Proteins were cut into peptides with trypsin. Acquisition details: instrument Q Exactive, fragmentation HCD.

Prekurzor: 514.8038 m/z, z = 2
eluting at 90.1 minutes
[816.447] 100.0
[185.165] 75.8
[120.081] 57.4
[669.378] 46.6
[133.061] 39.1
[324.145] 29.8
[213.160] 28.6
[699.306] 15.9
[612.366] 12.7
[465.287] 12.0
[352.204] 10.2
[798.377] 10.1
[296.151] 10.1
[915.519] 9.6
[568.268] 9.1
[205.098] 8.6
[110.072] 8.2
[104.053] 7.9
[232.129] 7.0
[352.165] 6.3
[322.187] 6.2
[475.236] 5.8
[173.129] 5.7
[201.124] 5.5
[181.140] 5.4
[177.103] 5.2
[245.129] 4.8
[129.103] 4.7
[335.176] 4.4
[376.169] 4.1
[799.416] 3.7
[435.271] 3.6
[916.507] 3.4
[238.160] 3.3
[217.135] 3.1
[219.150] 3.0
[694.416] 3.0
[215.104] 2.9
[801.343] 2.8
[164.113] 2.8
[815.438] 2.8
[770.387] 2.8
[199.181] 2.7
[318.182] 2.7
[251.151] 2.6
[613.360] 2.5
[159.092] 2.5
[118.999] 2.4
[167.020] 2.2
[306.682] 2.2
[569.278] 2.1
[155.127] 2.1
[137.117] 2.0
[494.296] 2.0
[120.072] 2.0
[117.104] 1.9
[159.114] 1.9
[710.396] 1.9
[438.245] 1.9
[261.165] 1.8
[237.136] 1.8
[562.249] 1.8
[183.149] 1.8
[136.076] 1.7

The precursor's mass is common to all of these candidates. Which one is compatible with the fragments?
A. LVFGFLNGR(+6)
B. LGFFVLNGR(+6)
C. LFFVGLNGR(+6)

Answer: A
Looking at matched b and y ions, we get 9 for A, 6 for B and 6 for C.

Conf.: 0.99
Fragment annotation: 181.140 -> y1, 238.160 -> y2, 352.204 -> y3, 465.287 -> y4, 306.682 -> y5(2+), 669.378 -> y6, 816.447 -> y7, 915.519 -> y8, 213.160 -> b2, 164.113 -> y1-NH3, 335.176 -> y3-NH3, 799.416 -> y7-NH3, 185.165 -> a2, 177.103 -> int FG-CO, 205.098 -> int FG, 318.182 -> int GFL, 352.165 -> int FGF, 120.081 -> imm. F